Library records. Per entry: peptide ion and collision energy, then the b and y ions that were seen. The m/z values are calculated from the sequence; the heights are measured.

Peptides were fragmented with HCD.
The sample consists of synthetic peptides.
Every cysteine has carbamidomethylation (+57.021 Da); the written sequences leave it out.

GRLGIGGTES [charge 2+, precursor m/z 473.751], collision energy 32
106.050 (I=60) y1
214.130 (I=13) b2
235.092 (I=12) y2
306.185 (I=3) b7^2
327.214 (I=5) b3
336.140 (I=2) y3
356.709 (I=6) b8^2
384.235 (I=17) b4
421.230 (I=2) b9^2
450.183 (I=2) y5
497.319 (I=68) b5
554.341 (I=48) b6
611.362 (I=83) b7
712.410 (I=100) b8
841.453 (I=62) b9

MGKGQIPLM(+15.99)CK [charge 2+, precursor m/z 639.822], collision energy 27
147.113 (I=5) y1
307.143 (I=11) y2
317.164 (I=14) b3
374.186 (I=7) b4
454.179 (I=7) y3
502.244 (I=14) b5
545.791 (I=25) y9^2
574.302 (I=18) y10^2
615.328 (I=57) b6
664.316 (I=100) y5
777.400 (I=18) y6
825.465 (I=5) b8
905.458 (I=5) y7
962.480 (I=32) y8
972.501 (I=5) b9
1147.596 (I=2) y10

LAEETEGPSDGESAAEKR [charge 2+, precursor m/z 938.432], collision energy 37
175.119 (I=23) y1
185.128 (I=36) b2
303.214 (I=32) y2
314.171 (I=19) b3
432.257 (I=7) y3
443.214 (I=6) b4
503.294 (I=6) y4
544.261 (I=2) b5
573.773 (I=9) y11^2
574.331 (I=6) y5
602.284 (I=12) y12^2
661.363 (I=28) y6
666.805 (I=2) y13^2
673.304 (I=2) b6
717.329 (I=3) y14^2
790.405 (I=5) y7
847.427 (I=82) y8
962.454 (I=16) y9
1029.437 (I=2) b10
1049.486 (I=15) y10
1146.539 (I=56) y11
1203.560 (I=100) y12
1332.603 (I=30) y13
1433.650 (I=21) y14
1562.693 (I=4) y15
1691.735 (I=3) y16

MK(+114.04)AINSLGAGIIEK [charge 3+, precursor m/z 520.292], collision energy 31
147.113 (I=4) y1
276.155 (I=8) y2
315.695 (I=1) y6^2
336.679 (I=2) b5^2
374.186 (I=3) b2
380.195 (I=6) b6^2
389.239 (I=13) y3
400.747 (I=1) y8^2
445.223 (I=4) b3
502.324 (I=2) y4
558.307 (I=7) b4
559.345 (I=18) y5
630.382 (I=11) y6
672.350 (I=8) b5
687.404 (I=100) y7
759.382 (I=33) b6
800.488 (I=5) y8
887.520 (I=2) y9
929.487 (I=1) b8

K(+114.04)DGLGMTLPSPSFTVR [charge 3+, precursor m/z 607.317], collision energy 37
175.119 (I=28) y1
353.698 (I=16) y6^2
358.172 (I=9) b2
522.303 (I=12) y4
528.278 (I=14) b4
585.299 (I=8) b5
609.336 (I=21) y5
706.388 (I=58) y6
716.340 (I=12) b6
793.420 (I=22) y7
817.387 (I=21) b7
890.473 (I=100) y8
930.471 (I=7) b8
1003.557 (I=7) y9

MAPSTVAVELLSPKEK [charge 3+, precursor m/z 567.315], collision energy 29
147.113 (I=4) y1
203.085 (I=25) b2
276.155 (I=1) y2
294.671 (I=3) y5^2
351.213 (I=1) y6^2
407.755 (I=4) y7^2
472.277 (I=3) y8^2
501.303 (I=19) y4
521.811 (I=1) y9^2
557.329 (I=5) y10^2
588.335 (I=29) y5
606.864 (I=5) y11^2
657.387 (I=14) y12^2
700.903 (I=21) y13^2
701.419 (I=30) y6
749.430 (I=100) y14^2
784.948 (I=16) y15^2
814.503 (I=10) y7
943.546 (I=14) y8
1042.614 (I=8) y9
1113.651 (I=11) y10
1212.720 (I=3) y11
1313.767 (I=3) y12

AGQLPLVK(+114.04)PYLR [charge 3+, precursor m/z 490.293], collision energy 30
129.066 (I=10) b2
175.119 (I=5) y1
257.124 (I=28) b3
274.663 (I=11) y4^2
288.203 (I=2) y2
370.208 (I=8) b4
395.732 (I=19) y5^2
445.266 (I=6) y6^2
451.266 (I=6) y3
467.261 (I=4) b5
501.808 (I=3) y7^2
548.319 (I=100) y4
550.335 (I=63) y8^2
580.345 (I=4) b6
606.877 (I=11) y9^2
679.414 (I=4) b7
790.457 (I=22) y5
889.525 (I=16) y6
1002.609 (I=5) y7
1099.662 (I=11) y8